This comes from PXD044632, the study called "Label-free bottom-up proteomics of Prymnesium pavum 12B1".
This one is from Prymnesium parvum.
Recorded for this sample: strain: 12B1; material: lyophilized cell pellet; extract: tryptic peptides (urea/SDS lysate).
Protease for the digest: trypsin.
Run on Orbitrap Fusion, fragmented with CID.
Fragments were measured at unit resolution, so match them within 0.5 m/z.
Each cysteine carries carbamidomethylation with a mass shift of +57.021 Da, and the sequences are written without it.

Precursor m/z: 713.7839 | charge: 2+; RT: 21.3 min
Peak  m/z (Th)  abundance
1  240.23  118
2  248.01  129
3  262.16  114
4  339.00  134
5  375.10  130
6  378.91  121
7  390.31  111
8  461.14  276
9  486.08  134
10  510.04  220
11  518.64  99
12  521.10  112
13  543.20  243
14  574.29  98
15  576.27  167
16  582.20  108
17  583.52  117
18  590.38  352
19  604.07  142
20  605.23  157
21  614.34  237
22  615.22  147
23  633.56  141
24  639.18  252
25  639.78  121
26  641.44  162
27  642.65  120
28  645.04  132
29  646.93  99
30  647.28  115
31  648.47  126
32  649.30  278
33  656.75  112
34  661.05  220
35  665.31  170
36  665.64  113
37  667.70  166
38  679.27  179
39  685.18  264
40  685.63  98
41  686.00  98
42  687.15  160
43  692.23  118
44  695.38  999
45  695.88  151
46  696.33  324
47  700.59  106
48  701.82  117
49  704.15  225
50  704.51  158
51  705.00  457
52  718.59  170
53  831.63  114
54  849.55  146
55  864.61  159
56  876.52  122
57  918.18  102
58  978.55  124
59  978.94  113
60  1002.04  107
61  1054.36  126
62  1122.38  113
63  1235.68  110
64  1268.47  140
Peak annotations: y2 262.16; y3 390.31; y4 461.14; y5 590.38; y6 718.59; y7 849.55; y8 978.55; b6-NH3 692.23; prec-H2O^2 705.00
Leading candidate: NSSCEMQEAQSR [0.99]
Chemical formula: C52H87N19O24S2
Theoretical neutral mass: 1425.5613 Da
Precursor mass error: -5.6 ppm
Share of listed intensity explained: 17%
Bonds covered: 7 of 11
Organism: Prymnesium parvum